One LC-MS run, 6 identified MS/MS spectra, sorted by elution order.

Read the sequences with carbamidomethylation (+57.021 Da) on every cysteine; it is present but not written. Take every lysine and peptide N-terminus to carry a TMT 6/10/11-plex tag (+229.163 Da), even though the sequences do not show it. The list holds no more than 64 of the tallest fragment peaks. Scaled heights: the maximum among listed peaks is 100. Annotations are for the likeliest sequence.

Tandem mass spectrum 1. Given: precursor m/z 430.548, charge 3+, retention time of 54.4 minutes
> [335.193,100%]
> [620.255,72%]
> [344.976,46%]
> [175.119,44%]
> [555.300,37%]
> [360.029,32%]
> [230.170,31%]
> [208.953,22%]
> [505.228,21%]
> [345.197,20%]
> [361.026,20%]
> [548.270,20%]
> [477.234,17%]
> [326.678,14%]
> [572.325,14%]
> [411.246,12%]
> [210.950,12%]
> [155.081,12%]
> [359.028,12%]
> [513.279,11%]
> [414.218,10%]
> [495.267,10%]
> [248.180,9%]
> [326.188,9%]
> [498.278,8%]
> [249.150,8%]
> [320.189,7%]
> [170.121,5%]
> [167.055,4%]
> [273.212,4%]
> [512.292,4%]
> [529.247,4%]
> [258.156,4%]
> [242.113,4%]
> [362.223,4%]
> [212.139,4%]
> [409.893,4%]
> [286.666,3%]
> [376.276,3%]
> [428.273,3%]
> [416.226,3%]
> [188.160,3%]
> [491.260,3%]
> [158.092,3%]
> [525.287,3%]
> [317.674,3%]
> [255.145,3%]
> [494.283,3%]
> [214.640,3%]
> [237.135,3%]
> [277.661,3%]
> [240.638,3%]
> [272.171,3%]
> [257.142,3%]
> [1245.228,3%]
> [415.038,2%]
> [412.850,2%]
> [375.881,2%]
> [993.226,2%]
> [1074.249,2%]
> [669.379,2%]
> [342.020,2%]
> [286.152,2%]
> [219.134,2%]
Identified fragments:
ion	m/z
y1+	175.119
y3+	428.273
y3++	214.640
y4++	258.156
y5+	572.325
y5++	286.666
y6+	669.379
y6++	335.193
b1+	345.197
b2+	505.228
b3+	620.255
y1-NH3+	158.092
y3-NH3+	411.246
y4-NH3+	498.278
y4-H2O++	249.150
y5-NH3+	555.300
y5-H2O++	277.661
y6-H2O++	326.188
y6-NH3++	326.678
a2+	477.234
int. PG	155.081
int. PGS	242.113
int. PGSPR	495.267
whole tag	230.170
Possible sequences:
1. DCDPGSPRR isolated at M+1 (0.99)

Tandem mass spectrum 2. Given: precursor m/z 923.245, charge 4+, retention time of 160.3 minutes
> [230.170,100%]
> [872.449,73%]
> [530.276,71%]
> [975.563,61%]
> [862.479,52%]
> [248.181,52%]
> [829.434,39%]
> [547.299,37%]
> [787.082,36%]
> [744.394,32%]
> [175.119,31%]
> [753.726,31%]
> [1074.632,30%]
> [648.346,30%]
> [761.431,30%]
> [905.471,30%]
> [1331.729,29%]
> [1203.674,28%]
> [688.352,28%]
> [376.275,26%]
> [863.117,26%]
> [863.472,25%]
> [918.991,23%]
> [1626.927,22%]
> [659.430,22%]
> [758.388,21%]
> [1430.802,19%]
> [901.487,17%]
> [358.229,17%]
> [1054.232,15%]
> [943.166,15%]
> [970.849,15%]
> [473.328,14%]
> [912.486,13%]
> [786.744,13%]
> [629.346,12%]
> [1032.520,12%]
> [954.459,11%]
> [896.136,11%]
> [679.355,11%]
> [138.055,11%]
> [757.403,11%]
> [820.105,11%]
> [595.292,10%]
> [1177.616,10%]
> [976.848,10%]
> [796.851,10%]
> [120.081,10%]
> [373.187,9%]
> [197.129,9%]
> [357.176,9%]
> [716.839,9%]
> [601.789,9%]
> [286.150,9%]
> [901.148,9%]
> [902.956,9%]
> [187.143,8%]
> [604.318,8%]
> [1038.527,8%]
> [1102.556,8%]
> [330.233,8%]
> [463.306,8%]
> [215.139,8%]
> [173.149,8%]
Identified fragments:
ion	m/z
y1+	175.119
y4+	547.299
y5+	648.346
y6+	761.431
y7+	862.479
y8+	975.563
y9+	1074.632
y10+	1203.674
y11+	1331.729
y12+	1430.802
y14+	1626.927
b1+	358.229
b3+	530.276
b4+	629.346
b5+	758.388
b8++	601.789
b10++	716.839
b11++	796.851
b13+++	688.352
b15+++	753.726
b16+++	786.744
b17+++	829.434
b18+++	872.449
b19+++	905.471
b20+++	943.166
b21+++	976.848
y2-NH3+	286.150
a1+	330.233
int. LT-CO	187.143
int. PV	197.129
int. LT	215.139
int. VQE	357.176
int. PFQ	373.187
immonium F	120.081
whole tag	230.170
b16+++ 13C	787.082
Possible sequences:
1. QGDVECQRTECIKPVVQEVLTITPFQR isolated at M+1 (0.99)

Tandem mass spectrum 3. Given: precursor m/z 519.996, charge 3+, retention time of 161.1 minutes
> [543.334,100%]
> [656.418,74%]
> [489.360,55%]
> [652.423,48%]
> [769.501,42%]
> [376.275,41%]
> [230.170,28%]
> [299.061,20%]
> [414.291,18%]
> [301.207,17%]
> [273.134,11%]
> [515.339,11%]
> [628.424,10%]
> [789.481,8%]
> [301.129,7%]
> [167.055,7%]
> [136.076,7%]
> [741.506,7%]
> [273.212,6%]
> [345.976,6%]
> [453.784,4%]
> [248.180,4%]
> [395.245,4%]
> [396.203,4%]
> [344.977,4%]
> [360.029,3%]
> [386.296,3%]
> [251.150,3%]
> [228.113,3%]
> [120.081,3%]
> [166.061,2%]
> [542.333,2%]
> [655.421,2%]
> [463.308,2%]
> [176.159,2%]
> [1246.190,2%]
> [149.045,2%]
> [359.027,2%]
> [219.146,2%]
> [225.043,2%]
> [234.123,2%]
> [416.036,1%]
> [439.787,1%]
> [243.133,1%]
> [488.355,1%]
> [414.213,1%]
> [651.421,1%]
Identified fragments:
ion	m/z
y1+	376.275
y2+	489.360
y3+	652.423
y4+	789.481
y4++	395.245
b1+	301.207
b2+	414.291
b3+	543.334
b4+	656.418
b5+	769.501
b6++	453.784
a1+	273.212
a2+	386.296
a3+	515.339
a4+	628.424
a5+	741.506
int. LE	243.133
int. LH	251.150
int. HY-CO	273.134
int. HY	301.129
int. LHY	414.213
immonium Y	136.076
whole tag	230.170
Possible sequences:
1. ALELLHYLK (0.99)

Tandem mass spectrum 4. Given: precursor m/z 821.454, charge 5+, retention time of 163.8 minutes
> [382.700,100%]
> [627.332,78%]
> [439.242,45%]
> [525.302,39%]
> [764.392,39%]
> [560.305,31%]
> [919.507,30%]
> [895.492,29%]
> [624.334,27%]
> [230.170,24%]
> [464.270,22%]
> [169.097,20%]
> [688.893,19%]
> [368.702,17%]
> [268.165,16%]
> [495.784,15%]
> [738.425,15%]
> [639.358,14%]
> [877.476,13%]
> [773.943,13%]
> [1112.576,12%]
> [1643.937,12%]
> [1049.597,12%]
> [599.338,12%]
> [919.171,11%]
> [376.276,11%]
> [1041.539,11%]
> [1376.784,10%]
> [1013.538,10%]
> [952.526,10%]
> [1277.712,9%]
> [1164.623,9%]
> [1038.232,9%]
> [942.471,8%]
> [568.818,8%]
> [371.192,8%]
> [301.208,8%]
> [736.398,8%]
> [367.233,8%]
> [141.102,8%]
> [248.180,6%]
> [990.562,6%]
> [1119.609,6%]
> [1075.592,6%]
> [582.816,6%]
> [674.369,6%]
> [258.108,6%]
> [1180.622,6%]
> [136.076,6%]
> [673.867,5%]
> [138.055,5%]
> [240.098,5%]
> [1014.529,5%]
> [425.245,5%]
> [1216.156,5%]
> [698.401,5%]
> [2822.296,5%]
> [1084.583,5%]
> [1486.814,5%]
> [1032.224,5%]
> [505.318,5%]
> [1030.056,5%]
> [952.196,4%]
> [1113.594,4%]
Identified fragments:
ion	m/z
y1+	376.276
y2+	505.318
y7+	1049.597
y7++	525.302
y8+	1164.623
y8++	582.816
y9+	1277.712
y9++	639.358
y10+	1376.784
y10++	688.893
y11++	738.425
y12++	773.943
y13+	1643.937
y21+++	895.492
y22+++	919.171
y23+++	952.196
y26+++	1075.592
b1+	301.208
b2+	464.270
b3+	627.332
b4+	764.392
b4++	382.700
b5+	877.476
b5++	439.242
b6+	990.562
b6++	495.784
b7+	1119.609
b7++	560.305
b8++	624.334
b9++	673.867
a3+	599.338
a4+	736.398
int. AP-CO	141.102
int. AP	169.097
int. EQ-H2O	240.098
int. EQ	258.108
int. VAP	268.165
int. VPAV	367.233
int. LEQ	371.192
immonium Y	136.076
whole tag	230.170
b9++ 13C	674.369
y22+++ 13C	919.507
y23+++ 13C	952.526
Possible sequences:
1. AYYHLLEQVAPKGDEEGVPAVVIDMSGLREK isolated at M+2 (0.99)

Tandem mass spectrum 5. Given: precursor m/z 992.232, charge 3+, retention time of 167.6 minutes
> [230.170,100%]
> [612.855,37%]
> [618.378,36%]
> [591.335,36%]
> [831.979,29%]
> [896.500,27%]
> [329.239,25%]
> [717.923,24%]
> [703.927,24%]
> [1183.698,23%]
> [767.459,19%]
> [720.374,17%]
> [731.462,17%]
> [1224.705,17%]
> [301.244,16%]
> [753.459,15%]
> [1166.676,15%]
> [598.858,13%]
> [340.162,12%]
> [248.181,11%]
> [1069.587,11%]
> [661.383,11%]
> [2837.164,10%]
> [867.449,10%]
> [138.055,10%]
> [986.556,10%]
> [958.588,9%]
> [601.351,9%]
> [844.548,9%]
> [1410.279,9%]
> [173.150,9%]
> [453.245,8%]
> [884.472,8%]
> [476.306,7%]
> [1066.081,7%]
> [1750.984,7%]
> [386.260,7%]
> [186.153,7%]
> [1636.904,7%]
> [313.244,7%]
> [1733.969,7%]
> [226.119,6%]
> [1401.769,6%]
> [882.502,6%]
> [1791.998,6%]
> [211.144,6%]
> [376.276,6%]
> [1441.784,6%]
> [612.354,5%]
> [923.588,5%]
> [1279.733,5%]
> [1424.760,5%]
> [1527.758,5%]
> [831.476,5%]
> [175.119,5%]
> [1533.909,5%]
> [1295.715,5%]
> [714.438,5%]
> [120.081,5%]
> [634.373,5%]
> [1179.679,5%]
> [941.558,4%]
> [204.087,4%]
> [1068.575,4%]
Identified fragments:
ion	m/z
y3+	618.378
y4+	731.462
y5+	844.548
y6+	958.588
y8+	1183.698
y10+	1441.784
y13+	1750.984
b1+	329.239
b2+	476.306
b3+	591.335
b4+	720.374
b5+	867.449
b6+	1224.705
b6++	612.855
b7++	661.383
b8++	717.923
b9+	1533.909
b9++	767.459
b10++	831.979
b11+	1791.998
b11++	896.500
b14++	1066.081
y3-NH3+	601.351
y4-NH3+	714.438
y6-NH3+	941.558
y8-NH3+	1166.676
y9-NH3+	1295.715
y10-NH3+	1424.760
y12-NH3+	1636.904
y13-NH3+	1733.969
a1+	301.244
precursor-NH3+++	986.556
int. PL	211.144
int. PQ	226.119
int. PQN	340.162
int. PQNL	453.245
int. EFK	634.373
int. PQNLIK	923.588
immonium F	120.081
whole tag	230.170
Possible sequences:
1. VFDEFKPLVEEPQNLIKQN (0.99)

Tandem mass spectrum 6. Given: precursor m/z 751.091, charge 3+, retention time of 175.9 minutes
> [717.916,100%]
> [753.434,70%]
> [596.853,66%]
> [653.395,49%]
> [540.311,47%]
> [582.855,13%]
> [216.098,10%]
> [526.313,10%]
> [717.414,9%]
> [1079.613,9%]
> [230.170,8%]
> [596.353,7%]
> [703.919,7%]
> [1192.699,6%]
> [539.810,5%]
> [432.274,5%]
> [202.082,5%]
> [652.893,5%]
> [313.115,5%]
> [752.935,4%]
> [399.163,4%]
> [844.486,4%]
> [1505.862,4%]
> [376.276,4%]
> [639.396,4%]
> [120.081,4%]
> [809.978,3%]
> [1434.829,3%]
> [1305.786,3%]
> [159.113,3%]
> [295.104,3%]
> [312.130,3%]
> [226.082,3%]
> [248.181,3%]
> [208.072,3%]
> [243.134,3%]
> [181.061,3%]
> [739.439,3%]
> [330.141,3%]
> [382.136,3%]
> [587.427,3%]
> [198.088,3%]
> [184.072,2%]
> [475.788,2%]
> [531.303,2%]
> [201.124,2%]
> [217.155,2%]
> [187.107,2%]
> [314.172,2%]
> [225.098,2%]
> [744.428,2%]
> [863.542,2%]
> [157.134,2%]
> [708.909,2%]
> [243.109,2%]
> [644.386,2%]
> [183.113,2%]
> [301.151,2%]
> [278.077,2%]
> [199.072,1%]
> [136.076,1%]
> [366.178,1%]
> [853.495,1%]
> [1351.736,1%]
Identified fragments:
ion	m/z
y2+	217.155
b1+	587.427
b3+	863.542
b3++	432.274
b4++	475.788
b5+	1079.613
b5++	540.311
b6+	1192.699
b6++	596.853
b7+	1305.786
b7++	653.395
b8+	1434.829
b8++	717.916
b9+	1505.862
b9++	753.434
b10++	809.978
b11++	853.495
b5-H2O++	531.303
b7-H2O++	644.386
b8-H2O++	708.909
b9-H2O++	744.428
b11-H2O++	844.486
int. SV-CO	159.113
int. IS-H2O	183.113
int. NS-H2O	184.072
int. SV	187.107
int. SQ-H2O	198.088
int. IS	201.124
int. NS	202.082
int. SQ	216.098
int. QN	243.109
int. EI	243.134
int. NSV	301.151
int. SQN-H2O	312.130
int. LEA	314.172
int. SQN	330.141
immonium F	120.081
whole tag	230.170
Possible sequences:
1. KFESEILEAISQNSVV (0.99)

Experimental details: In terms of species, the sample is from Homo sapiens. Conditions of this sample: material: lung tissue; clinical group: never-smoker lung adenocarcinoma without EGFR or ALK alteration; extract: tryptic peptides, high-pH reversed-phase fraction, global proteome; fraction: 2. The peptides result from digestion with trypsin. Measured on Q Exactive (HCD).